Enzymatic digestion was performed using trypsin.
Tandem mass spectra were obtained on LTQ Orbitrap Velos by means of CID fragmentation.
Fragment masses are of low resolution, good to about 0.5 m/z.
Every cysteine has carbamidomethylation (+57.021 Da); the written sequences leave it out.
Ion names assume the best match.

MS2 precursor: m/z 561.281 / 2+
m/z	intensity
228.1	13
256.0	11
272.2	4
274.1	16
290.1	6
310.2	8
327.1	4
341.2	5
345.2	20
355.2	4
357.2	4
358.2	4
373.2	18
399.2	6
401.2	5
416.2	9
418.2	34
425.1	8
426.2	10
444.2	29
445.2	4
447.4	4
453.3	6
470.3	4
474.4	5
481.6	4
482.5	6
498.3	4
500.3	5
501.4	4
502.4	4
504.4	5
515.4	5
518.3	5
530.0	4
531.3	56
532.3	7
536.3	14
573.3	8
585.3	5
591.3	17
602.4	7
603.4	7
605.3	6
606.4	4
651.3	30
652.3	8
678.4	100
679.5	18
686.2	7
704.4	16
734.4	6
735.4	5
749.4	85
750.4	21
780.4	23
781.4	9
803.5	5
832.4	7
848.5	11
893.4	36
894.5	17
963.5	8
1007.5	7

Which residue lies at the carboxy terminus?
Arginine, R.

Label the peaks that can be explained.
{"b3-H2O": 256.0, "y2-H2O": 272.2, "b3": 274.1, "y2": 290.1, "a4": 345.2, "b4-H2O": 355.2, "b4": 373.2, "y3-NH3": 401.2, "y3": 418.2, "b5-H2O": 426.2, "b5": 444.2, "b5 iso1": 445.2, "y4": 531.3, "y4 iso1": 532.3, "b6-H2O": 573.3, "b6": 591.3, "y5": 678.4, "y5 iso1": 679.5, "b7": 704.4, "y6": 749.4, "y6 iso1": 750.4, "b8": 832.4, "y7": 848.5, "y8": 963.5}

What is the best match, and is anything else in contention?
  ASDVAFIQDR [99%]

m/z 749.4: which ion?
The ion y6 gives the peak at m/z 749.4; it corresponds to the last 6 residues (AFIQDR), charge 1+.

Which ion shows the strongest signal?
m/z 678.4: y5, the last 5 residues (FIQDR), charge 1+.

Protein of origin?
F0F1 ATP synthase subunit beta (FEF30_02980, A0ABD4SXH8, Mesomycoplasma hyopneumoniae), residues 272 to 281 (shared; other genes: 1).

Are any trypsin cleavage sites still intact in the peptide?
Count: 0.